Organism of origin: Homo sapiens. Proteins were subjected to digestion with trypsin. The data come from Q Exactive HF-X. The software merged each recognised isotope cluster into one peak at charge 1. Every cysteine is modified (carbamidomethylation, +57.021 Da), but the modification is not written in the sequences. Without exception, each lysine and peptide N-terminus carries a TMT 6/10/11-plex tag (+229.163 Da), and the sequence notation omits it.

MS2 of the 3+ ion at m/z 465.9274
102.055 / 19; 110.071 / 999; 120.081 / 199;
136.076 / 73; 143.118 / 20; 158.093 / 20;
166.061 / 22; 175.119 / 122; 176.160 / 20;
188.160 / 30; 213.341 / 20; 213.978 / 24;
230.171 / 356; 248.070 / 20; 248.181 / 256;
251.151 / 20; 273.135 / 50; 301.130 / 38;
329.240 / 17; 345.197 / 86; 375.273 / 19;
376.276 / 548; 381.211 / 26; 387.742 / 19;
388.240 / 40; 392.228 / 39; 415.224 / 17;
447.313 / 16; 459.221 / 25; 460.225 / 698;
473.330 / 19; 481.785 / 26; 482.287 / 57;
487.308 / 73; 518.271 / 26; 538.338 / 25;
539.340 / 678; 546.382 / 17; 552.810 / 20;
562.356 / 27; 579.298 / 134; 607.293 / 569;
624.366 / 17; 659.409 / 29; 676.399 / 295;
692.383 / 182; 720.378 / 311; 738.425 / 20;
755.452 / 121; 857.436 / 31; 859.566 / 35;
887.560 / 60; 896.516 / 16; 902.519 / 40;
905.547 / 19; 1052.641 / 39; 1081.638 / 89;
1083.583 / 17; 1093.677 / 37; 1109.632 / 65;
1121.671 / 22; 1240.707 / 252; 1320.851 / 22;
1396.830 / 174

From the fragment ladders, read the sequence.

For precursor m/z 465.9274 and charge 3+: neutral mass 1394.760 Da.

With water plus a proton (19.018) as the starting point, the y ladder from the C-terminus reads:
y1 376.276: +357.258 = K(+229.16)
y2 539.340: +163.064 = Y
y3 676.399: +137.059 = H
MH+ - last y ion: 719.37 = an unassigned stretch

b series, read from the N-terminus, beginning at a proton (1.007):
b1 345.197: +344.190 = D with the terminal +229.16
b2 460.225: +115.028 = D
b3 607.293: +147.068 = F
b4 720.378: +113.085 = L/I
b5 857.436: +137.058 = H
Step from the final b ion to the whole peptide (MH+ - H2O): 520.32 = possibly K(+229.16) + Y

Matched to DDFLHYK, 1394.760 Da calc. Note that the steps do not separate L from I.

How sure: 99%
Peak labels: 110.071 is immonium H | 120.081 is immonium F | 136.076 is immonium Y | 230.171 is cleaved tag | 251.151 is internal LH | 273.135 is internal HY-CO | 301.130 is internal HY | 345.197 is b(1) | 376.276 is y(1) | 460.225 is b(2) | 539.340 is y(2) | 579.298 is a(3) | 607.293 is b(3) | 676.399 is y(3) | 692.383 is a(4) | 720.378 is b(4) | 857.436 is b(5)